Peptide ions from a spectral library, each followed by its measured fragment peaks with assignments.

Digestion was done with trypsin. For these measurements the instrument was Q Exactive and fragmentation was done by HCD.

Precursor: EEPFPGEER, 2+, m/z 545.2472
-----
101.071=17%
102.055=17% "a1"
110.071=9%
115.087=9%
120.080=17% "immonium F"
129.066=5%
129.102=37%
130.086=9%
133.043=4%
136.076=21%
141.102=3%
143.081=4%
143.117=13%
147.112=18%
157.096=3%
158.092=4% "y1-NH3"
159.076=5% "int GE-CO"
167.093=4%
169.132=3%
171.111=3%
173.128=31%
175.118=25% "y1"
183.112=4%
187.072=3% "int GE"
195.076=4%
197.128=4%
199.071=3%
201.123=14%
213.086=9%
215.138=3%
217.133=48% "int PF-CO"
229.118=4%
231.097=20% "a2"
240.096=3%
241.082=5% "b2-H2O"
244.165=15%
245.128=15% "int PF"
258.145=4%
259.091=9% "b2"
290.117=3%
294.142=15% "y5 2+"
304.160=11% "y2"
338.134=3% "b3-H2O"
416.205=4% "y7 2+"
490.222=5% "y4"
491.232=4%
530.292=3%
570.250=4% "y5-NH3"
587.187=4%
587.278=100% "y5"
587.371=4%
676.371=4%
688.390=10%
690.340=5%
719.372=4%
734.345=14% "y6"
758.422=3%
831.398=40% "y7"
845.454=4%
890.388=3%
-----
Reliability: 99%

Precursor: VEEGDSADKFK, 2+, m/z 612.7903
-----
101.071=4%
102.055=23% "immonium E"
110.071=20%
120.081=4% "immonium F"
129.102=44% "y1-H2O"
130.086=16% "y1-NH3"
136.075=5%
147.112=31% "y1"
167.093=6%
169.097=5%
173.092=8%
175.118=6%
201.123=81% "a2"
229.118=71% "b2"
231.095=6% "int EE-CO"
241.083=7% "int EE-H2O"
244.128=7% "int DK"
244.165=7%
259.092=7% "int EE"
284.085=4%
294.180=8% "y2"
299.060=4%
316.111=4% "int EEG"
341.218=100%
355.071=7%
356.069=6%
357.067=18%
422.274=17% "y3"
489.727=18% "y9-H2O 2+"
537.299=8% "y4"
545.245=6%
554.249=17% "y10-H2O 2+"
554.752=18% "y10-H2O 2+ M+1"
563.255=7% "y10 2+"
695.372=27% "y6"
721.303=5%
810.390=7% "y7"
832.342=8%
850.347=5%
867.418=45% "y8"
978.449=7% "y9-H2O"
996.462=62% "y9"
1125.500=17% "y10"
1126.483=5%
-----
Reliability: 99%